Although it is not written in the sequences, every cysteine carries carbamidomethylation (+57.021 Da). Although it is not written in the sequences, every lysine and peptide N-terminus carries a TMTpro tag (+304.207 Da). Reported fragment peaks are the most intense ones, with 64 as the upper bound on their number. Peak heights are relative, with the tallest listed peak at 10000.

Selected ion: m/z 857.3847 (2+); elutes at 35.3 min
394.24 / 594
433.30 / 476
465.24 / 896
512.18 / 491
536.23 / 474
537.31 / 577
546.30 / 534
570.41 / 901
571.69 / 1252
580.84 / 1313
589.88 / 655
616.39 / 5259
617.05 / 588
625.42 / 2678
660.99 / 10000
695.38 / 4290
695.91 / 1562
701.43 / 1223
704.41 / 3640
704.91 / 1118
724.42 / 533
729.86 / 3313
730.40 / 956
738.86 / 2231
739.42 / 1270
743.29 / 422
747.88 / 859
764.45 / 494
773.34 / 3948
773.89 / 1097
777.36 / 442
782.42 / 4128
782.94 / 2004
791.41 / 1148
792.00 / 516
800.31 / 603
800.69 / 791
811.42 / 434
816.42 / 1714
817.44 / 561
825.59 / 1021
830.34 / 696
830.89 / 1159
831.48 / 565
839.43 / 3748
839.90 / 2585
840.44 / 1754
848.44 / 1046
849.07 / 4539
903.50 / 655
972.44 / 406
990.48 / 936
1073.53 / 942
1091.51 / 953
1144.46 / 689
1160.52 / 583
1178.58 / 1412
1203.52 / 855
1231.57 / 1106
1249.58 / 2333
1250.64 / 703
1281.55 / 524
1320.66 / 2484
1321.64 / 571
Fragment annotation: y4 at 394.24 | y5 +A at 465.24 | y6 +A at 536.23 | y8 +TS at 724.42 | y9 +S at 811.42 | y12 +MDS at 1144.46 | y13 +H at 1281.55 | b1 +Q at 433.30 | b2 +H at 570.41 | b3 +M at 701.43 | b4 +D at 816.42 | b5 +S at 903.50 | b6 +S at 990.48 | b7 +T at 1091.51 | b7^2 at 546.30 | b8 +S at 1178.58 | b9 +A at 1249.58 | b9^2 at 625.42 | b10 +A at 1320.66 | b10^2 at 660.99 | b11^2 +S at 704.41 | b12^2 +S at 747.88 | b13^2 +S at 791.41 | b6-18 at 972.44 | b7-18 at 1073.53 | b8-18 at 1160.52 | b9-18 at 1231.57 | precursor-18^2 at 848.44 | b4 iso1 at 817.44 | b9 iso1 at 1250.64 | b10 iso1 at 1321.64
Shortlist:
1) QHMDSSTSAASSSN [0.99]
Modifications: only the fixed ones
Elemental formula: C60[13C]7H109N19[15N]2O29S
Error: -2.8 ppm
Intensity explained: 43%
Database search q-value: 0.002
From protein: Ribonuclease pancreatic (RNASE1, P61823)
Location: 37-50
Observed mass: 1712.755 Da

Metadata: The specimen is from Homo sapiens. Sample details: material: cultured cells; extract: OOPS interface (RNA-bound proteins); mixed conditions: mesothelioma patient-derived cell lines 7T, 8T, 13T and healthy primary control cells. The proteins underwent trypsin digestion. Recorded with CID fragmentation (instrument: Orbitrap Fusion Lumos). Low-resolution MS/MS; allow 0.5 m/z on fragment masses.